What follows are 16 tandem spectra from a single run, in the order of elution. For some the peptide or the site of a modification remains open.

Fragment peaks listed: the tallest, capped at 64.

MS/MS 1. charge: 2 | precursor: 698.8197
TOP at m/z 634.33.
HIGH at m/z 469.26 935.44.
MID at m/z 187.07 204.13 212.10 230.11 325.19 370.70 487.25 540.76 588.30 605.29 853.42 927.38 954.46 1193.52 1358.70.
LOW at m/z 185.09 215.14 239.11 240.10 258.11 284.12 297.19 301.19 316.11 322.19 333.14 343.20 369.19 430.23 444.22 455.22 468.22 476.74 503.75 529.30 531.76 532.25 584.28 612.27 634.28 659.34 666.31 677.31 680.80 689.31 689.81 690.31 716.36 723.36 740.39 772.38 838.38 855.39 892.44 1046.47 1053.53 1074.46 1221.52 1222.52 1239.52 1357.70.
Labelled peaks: 322.19 y2 +FR; 469.26 y3 +F; 584.28 y4 +D; 740.39 y5 +R; 370.70 y5(2+); 476.74 y7(2+) +PD; 540.76 y8(2+) +Q; 605.29 y9(2+) +E; 187.07 b2 +GE; 316.11 b3 +E; 927.38 b8; 1074.46 b9 +F; 1221.52 b10 +F; 723.36 y5-NH3; 838.38 y6-NH3; 935.44 y7-NH3; 468.22 y7-NH3(2+); 531.76 y8-H2O(2+); 532.25 y8-NH3(2+); 1193.52 a10; 689.31 parent-H2O(2+); 369.19 internal PDR; 689.81 parent-H2O(2+) isotope; 690.31 parent-H2O(2+) 2nd isotope; 1222.52 b10 isotope
Ranking:
  GEEQPDRDFFR as its M+1 isotope 0.99
PTMs: none
Cleavages seen: 8 of 10
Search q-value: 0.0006
Measured neutral mass: 1395.625 Da (M+1 peak)

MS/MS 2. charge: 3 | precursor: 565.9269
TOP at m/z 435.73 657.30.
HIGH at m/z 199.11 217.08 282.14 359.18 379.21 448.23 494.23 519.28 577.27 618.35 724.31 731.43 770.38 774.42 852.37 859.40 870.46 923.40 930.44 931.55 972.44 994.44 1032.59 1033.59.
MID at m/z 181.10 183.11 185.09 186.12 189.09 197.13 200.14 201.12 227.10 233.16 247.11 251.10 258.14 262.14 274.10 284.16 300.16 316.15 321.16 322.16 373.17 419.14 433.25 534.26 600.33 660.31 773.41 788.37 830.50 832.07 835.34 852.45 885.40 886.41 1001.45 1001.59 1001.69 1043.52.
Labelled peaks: 448.23 y3 +AW[Oxidation]R; 577.27 y4 +E; 724.31 y5 +M[Oxidation]; 852.37 y6 +Q; 923.40 y7 +A; 994.44 y8 +A; 258.14 b3 +GLS; 359.18 y2-H2O; 660.31 y5-CH4SO; 788.37 y6-CH4SO; 835.34 y6-NH3; 859.40 y7-CH4SO; 930.44 y8-CH4SO; 1043.52 y9-CH4SO
Ranking:
  GLSESDIAAQM[Oxidation]EAW[Oxidation]R 0.40
  something else 0.60
Measured neutral mass: 1694.759 Da

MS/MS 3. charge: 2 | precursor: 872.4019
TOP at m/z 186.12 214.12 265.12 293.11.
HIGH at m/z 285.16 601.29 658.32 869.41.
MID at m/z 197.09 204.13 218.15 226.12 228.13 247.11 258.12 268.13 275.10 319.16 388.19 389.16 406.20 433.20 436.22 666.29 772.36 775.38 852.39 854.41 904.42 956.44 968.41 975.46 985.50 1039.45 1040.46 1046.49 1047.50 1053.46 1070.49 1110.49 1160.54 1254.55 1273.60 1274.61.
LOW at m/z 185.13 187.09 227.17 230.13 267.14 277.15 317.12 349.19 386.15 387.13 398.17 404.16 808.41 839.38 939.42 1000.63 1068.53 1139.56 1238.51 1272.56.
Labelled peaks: 218.15 y2 +AK; 349.19 y3 +M; 436.22 y4 +S; 839.38 y7 +M[Oxidation]QQ; 968.41 y8 +E; 1039.45 y9 +A; 1110.49 y10 +A; 293.11 b2 +EY; 406.20 b3 +I; 775.38 y7-CH4SO; 904.42 y8-CH4SO; 975.46 y9-CH4SO; 1046.49 y10-CH4SO; 275.10 b2-H2O; 388.19 b3-H2O; 265.12 a2; 404.16 internal M[Oxidation]QQ; 1040.46 y9 isotope; 1047.50 y10-CH4SO isotope
Ranking:
  EYILN[Deamidated]AAEM[Oxidation]QQSMAK 0.85
  something else 0.15
PTMs: deamidation on N5 and oxidation on M9
Cleavages seen: 9 of 14
Measured neutral mass: 1742.789 Da

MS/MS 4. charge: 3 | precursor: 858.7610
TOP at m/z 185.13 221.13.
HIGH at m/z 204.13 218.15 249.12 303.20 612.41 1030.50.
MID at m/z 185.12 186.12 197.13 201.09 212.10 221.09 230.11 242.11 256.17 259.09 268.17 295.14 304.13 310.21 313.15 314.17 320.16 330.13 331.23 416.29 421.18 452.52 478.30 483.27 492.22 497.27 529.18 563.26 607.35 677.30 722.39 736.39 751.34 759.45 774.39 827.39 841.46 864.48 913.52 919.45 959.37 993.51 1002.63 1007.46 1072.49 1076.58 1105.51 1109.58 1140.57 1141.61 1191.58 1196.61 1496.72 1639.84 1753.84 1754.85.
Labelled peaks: 218.15 y2 +AK; 331.23 y3 +L; 478.30 y4 +F; 607.35 y5 +E; 736.39 y6 +E; 864.48 y7 +K; 483.27 y8(2+) +T; 1109.58 y10 +GS; 1196.61 y11 +S; 1753.84 y16; 185.13 b2 +AL; 256.17 b3 +A; 1191.58 b13; 919.45 b19(2+); 497.27 b6-H2O; 212.10 internal AGT-H2O; 230.11 internal AGT; 421.18 internal PAHD; 492.22 internal PAHDA; 563.26 internal PAHDAA; 1754.85 y16 isotope
Ranking:
  ALAGTTPAHDAANWSGSTKEEFLAK as its M+1 isotope 0.99
PTMs: none
Cleavages seen: 13 of 24
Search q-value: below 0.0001
Measured neutral mass: 2573.261 Da (M+1 peak)

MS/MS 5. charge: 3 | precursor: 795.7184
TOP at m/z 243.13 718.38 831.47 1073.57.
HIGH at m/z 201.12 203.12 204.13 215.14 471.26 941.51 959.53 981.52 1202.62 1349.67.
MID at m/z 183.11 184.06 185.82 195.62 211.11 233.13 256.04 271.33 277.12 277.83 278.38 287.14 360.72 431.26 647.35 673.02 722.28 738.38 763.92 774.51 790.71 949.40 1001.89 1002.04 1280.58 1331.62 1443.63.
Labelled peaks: 204.13 y2 +GK; 431.26 y4 +NI; 941.51 y9; 471.26 y9(2+); 1280.58 b13; 1443.63 b14 +Y; 211.11 b2-H2O; 949.40 b10-H2O; 201.12 a2
Ranking:
  EVDVDGGHASIAEYPDGQLNIGK as its M+1 isotope 0.60
  something else 0.40
Measured neutral mass: 2384.133 Da (M+1 peak)

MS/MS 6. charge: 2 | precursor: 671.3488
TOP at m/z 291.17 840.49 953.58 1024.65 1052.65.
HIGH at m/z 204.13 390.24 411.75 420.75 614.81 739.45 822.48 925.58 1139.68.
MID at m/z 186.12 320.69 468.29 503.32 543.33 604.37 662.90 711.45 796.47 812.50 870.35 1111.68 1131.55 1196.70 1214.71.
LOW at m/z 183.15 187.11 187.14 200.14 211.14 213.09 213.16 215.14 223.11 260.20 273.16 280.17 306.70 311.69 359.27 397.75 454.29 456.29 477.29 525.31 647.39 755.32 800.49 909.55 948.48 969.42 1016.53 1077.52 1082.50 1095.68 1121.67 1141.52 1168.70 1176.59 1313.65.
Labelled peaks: 260.20 y2 +LK; 359.27 y3 +V; 1016.53 y9; 1131.55 y10 +N[Deamidated]; 614.81 y11(2+) +P; 211.14 b2 +IP; 755.32 b7; 1082.50 b10 +LDV; 183.15 a2
Ranking:
  IPN[Deamidated]GENELDVLK 0.75
  something else 0.25
Measured neutral mass: 1340.683 Da

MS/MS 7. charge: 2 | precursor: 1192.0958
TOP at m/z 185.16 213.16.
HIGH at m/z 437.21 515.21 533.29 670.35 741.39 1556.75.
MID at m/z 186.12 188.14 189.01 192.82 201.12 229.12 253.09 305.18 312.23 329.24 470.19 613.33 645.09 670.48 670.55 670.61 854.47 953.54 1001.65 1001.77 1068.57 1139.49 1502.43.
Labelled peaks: 305.18 y3 +ASK; 533.29 y5 +DI; 670.35 y6 +H; 741.39 y7 +A; 854.47 y8 +L; 953.54 y9 +V; 1068.57 y10 +D; 1556.75 y15; 213.16 b2 +VI; 312.23 b3 +V; 613.33 b6 +EGD; 185.16 a2; 201.12 internal VE-CO; 229.12 internal VE; 253.09 internal HD; 437.21 internal LAHD
Ranking:
  VIVEGDNVSDSQADVLAHDIASK as its M+1 isotope 0.99
PTMs: none
Cleavages seen: 11 of 22
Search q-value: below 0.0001
Measured neutral mass: 2382.177 Da (M+1 peak)

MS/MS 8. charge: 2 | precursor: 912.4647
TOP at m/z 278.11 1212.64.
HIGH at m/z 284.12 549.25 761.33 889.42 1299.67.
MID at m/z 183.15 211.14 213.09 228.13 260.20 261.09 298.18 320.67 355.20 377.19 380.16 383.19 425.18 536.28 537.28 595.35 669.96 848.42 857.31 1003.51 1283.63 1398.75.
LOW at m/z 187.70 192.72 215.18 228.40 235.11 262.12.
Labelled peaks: 549.25 y4; 761.33 y6 +PD; 889.42 y7 +K; 1212.64 y10 +PII; 1299.67 y11 +S; 1398.75 y12 +V; 278.11 b2 +YN; 425.18 b3 +F; 261.09 b2-NH3; 183.15 internal PI-CO; 211.14 internal PI; 213.09 internal PD; 262.12 internal NF; 298.18 internal SPI
Ranking:
  YNFVSPIIKPDNMER as its M+1 isotope 0.99
PTMs: none
Cleavages seen: 7 of 14
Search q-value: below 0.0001
Measured neutral mass: 1822.915 Da (M+1 peak)

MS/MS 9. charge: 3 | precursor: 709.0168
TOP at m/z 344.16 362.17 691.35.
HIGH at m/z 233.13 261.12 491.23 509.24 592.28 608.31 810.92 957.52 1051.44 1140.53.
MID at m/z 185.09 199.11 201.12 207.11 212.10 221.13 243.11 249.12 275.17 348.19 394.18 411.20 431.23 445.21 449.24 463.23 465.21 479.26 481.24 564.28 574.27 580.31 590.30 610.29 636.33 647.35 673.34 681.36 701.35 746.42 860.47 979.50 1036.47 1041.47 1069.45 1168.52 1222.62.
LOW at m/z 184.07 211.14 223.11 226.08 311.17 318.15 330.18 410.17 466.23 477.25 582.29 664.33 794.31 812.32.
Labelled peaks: 275.17 y2 +QK; 477.25 y4 +MA; 647.35 y6 +GL; 746.42 y7 +V; 860.47 y8 +N; 957.52 y9 +P; 479.26 y9(2+); 243.11 b3 +NGA; 812.32 b8; 1069.45 b11 +IGS; 1168.52 b12 +V; 226.08 b3-NH3; 794.31 b8-H2O; 1051.44 b11-H2O; 1140.53 a12
Ranking:
  NGAFDPSTIGSVPNVGLMAQK with a sodium ion in place of a proton (+21.982 Da); the site is not settled 0.40
  something else 0.60
Measured neutral mass: 2124.029 Da

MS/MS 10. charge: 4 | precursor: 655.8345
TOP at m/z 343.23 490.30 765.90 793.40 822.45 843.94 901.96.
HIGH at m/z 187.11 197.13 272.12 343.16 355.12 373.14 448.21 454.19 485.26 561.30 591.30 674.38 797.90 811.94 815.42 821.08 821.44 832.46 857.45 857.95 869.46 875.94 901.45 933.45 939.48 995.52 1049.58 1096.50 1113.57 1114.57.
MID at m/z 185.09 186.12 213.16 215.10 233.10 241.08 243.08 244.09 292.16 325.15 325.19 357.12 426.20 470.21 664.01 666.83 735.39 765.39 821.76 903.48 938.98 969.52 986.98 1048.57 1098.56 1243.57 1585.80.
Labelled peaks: 343.23 y3 +PVK; 490.30 y4 +F; 832.46 y7 +NLD; 969.52 y8 +H; 485.26 y8(2+); 1098.56 y9 +E; 666.83 y11(2+) +SF; 1585.80 y14 +GPV; 793.40 y14(2+); 857.45 y15(2+) +K; 938.98 y16(2+) +Y; 995.52 y17(2+) +L; 664.01 y17(3+); 821.08 y21(3+); 325.15 internal ENV-H2O; 343.16 internal ENV; 355.12 internal EEN-H2O; 373.14 internal EEN; 857.95 y15(2+) isotope; 939.48 y16(2+) isotope
Ranking:
  SAEENVLYKGPVSFEHNLDFPVK as its M+1 isotope 0.98
PTMs: none
Cleavages seen: 11 of 22
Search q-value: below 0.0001
Measured neutral mass: 2619.309 Da (M+1 peak)

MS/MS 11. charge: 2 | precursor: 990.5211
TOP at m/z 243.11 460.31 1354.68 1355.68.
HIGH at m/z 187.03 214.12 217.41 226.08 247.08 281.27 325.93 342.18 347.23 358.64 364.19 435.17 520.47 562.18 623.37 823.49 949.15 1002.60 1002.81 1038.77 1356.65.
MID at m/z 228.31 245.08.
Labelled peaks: 347.23 y3 +SLK; 460.31 y4 +L; 623.37 y5 +Y; 823.49 y7 +SL; 1354.68 y12; 1356.65 b13; 342.18 internal VNQ; 364.19 internal SLY; 1355.68 y12 isotope
Ranking:
  AVVNQLSADEESLYLSLK as its M+1 isotope 0.90
PTMs: none
Cleavages seen: 5 of 17
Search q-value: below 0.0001
Measured neutral mass: 1979.028 Da (M+1 peak)

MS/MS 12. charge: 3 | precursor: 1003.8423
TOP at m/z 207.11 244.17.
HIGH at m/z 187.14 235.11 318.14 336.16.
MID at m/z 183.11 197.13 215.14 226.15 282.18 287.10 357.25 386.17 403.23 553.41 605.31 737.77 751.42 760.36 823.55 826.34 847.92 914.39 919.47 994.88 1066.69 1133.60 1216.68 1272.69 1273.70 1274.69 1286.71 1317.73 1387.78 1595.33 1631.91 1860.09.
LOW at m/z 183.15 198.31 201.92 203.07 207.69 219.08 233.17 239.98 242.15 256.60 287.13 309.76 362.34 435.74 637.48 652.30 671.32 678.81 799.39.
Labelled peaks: 244.17 y2 +PK; 357.25 y3 +I; 1066.69 y10; 1631.91 y15; 235.11 b2 +SF; 336.16 b3 +T; 226.15 y2-H2O; 318.14 b3-H2O; 207.11 a2; 287.10 internal GDN; 386.17 internal GDNV
Ranking:
  SFTIGDNVDSDNITAN[Deamidated]YDNGVLKVVIPK 0.25
  SFTIGDNVDSDNITANYDNGVLKVVIPK as its M+1 isotope 0.10
  SFTIGDNVDSDN[Deamidated]ITANYDNGVLKVVIPK 0.10
  SFTIGDN[Deamidated]VDSDNITANYDNGVLKVVIPK 0.05
  something else 0.50
Either deamidation, or the instrument picked a heavier isotope.
Measured neutral mass: 3008.505 Da

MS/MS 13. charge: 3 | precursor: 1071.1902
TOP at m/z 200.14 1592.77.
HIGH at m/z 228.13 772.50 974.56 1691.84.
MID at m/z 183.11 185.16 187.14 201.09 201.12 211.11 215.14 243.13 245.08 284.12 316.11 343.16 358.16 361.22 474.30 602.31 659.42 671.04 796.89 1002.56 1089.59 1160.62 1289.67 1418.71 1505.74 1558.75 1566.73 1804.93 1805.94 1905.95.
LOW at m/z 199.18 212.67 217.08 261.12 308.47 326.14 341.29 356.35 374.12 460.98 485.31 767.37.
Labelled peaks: 361.22 y3 +SVR; 474.30 y4 +I; 659.42 y6 +GK; 772.50 y7 +L; 974.56 y9 +SD; 1089.59 y10 +D; 1160.62 y11 +A; 1289.67 y12 +E; 1418.71 y13 +E; 1505.74 y14 +S; 1592.77 y15 +S; 796.89 y15(2+); 1691.84 y16 +V; 1804.93 y17 +L; 228.13 b2 +NL; 343.16 b3 +D; 211.11 b2-NH3; 326.14 b3-NH3; 200.14 a2; 183.11 internal IS-H2O; 187.14 internal TL-CO; 201.09 internal AE; 201.12 internal IS; 215.14 internal TL; 217.08 internal SE; 243.13 internal EI; 245.08 internal ED; 316.11 internal DAE; 358.16 internal DEI; 374.12 internal EDE; 1805.94 y17 isotope
Ranking:
  NLDAEDEIIEYTLVSSEEADSDLGKISVR as its M+1 isotope 0.99
PTMs: none
Cleavages seen: 15 of 28
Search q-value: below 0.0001
Measured neutral mass: 3210.549 Da (M+1 peak)

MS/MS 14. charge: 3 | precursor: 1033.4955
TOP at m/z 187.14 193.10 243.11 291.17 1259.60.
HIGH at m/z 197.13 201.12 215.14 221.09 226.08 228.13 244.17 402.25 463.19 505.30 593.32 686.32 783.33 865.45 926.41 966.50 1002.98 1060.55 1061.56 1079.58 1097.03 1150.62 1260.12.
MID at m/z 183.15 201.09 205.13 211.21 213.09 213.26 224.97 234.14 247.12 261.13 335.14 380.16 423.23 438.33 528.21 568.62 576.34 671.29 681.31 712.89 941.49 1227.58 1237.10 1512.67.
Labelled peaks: 234.14 y2 +SK; 291.17 y3 +G; 505.30 y5 +TI; 576.34 y6 +A; 865.45 y9 +SAM; 966.50 y10 +T; 1079.58 y11 +L; 1150.62 y12 +A; 1097.03 y22(2+); 221.09 b2 +GY; 335.14 b3 +N; 463.19 b4 +Q; 1061.56 y11-H2O; 1259.60 y25-H2O(2+); 1260.12 y25-NH3(2+); 193.10 a2; 187.14 internal TL-CO; 197.13 internal TL-H2O; 201.09 internal AE; 201.12 internal LS; 215.14 internal TL; 228.13 internal QV; 243.11 internal NQ; 261.13 internal M[Oxidation]I
Ranking:
  GYNQVETLSDATAHAEM[Oxidation]IALTSAMATIGSK as its M+1 isotope 0.85
  something else 0.15
PTMs: oxidation on M17
Cleavages seen: 12 of 29
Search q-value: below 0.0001
Measured neutral mass: 3097.465 Da (M+1 peak)

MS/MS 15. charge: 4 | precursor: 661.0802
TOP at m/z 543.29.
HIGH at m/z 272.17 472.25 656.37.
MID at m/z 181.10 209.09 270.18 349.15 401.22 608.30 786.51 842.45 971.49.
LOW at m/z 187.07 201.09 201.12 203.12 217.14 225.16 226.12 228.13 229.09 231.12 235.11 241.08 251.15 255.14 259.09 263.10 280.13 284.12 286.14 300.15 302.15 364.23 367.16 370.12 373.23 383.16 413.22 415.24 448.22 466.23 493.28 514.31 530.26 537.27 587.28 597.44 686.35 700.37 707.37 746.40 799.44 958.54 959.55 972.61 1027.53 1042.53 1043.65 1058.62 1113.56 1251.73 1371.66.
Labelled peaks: 272.17 y2 +PR; 472.25 y4 +AE; 543.29 y5 +A; 656.37 y6 +L; 842.45 y7 +W; 971.49 y8 +E; 1042.53 y9 +A; 1113.56 y10 +A; 1371.66 y12 +EE; 270.18 b3 +AVV; 401.22 b4 +M; 514.31 b5 +I; 700.37 b7 +GE; 799.44 b8 +V; 1027.53 b11 +GGN; 255.14 y2-NH3; 413.22 y7-NH3(2+); 373.23 a4; 187.07 internal GE; 201.09 internal EA; 203.12 internal VM-CO; 228.13 internal NL; 229.09 internal GGN; 231.12 internal VM; 241.08 internal EE-H2O; 259.09 internal EE; 286.14 internal GEV; 300.15 internal IGE; 302.15 internal MIG
Ranking:
  AVVMIGEVGGNLEEEAAEWLAAEPR as its M+1 isotope 0.99
PTMs: none
Cleavages seen: 15 of 24
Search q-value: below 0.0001
Measured neutral mass: 2640.292 Da (M+1 peak)

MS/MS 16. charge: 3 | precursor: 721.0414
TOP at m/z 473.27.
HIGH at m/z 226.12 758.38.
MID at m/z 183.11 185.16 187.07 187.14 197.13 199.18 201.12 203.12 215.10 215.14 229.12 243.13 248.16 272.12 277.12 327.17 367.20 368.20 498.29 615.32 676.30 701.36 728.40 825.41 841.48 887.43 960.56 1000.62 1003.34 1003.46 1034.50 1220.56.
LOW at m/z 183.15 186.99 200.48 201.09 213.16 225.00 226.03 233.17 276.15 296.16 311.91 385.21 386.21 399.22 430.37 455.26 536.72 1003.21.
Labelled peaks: 248.16 y2 +TK; 473.27 y4 +PQ; 701.36 y6 +PM; 758.38 y7 +G; 887.43 y8 +E; 1034.50 y9 +F; 1220.56 y11 +DA; 615.32 b6; 728.40 b7 +L; 841.48 b8 +L; 455.26 y4-H2O; 203.12 a2; 272.12 internal VDG; 327.17 internal PQT; 385.21 internal DGVL; 399.22 internal LVDA
Ranking:
  MVDGVLLLVDAFEGPMPQTK as its M+1 isotope 0.99
PTMs: none
Cleavages seen: 10 of 19
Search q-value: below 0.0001
Measured neutral mass: 2160.102 Da (M+1 peak)

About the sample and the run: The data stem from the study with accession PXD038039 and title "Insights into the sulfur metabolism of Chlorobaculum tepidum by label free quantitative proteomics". The sample analysed here came from Chlorobaculum tepidum TLS. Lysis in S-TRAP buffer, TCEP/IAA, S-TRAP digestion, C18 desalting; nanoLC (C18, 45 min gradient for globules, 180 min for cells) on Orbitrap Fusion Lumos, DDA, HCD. Experimental condition: material: whole cell lysate; time: 20 hours post incubation. The protease here was trypsin. Acquired with HCD fragmentation.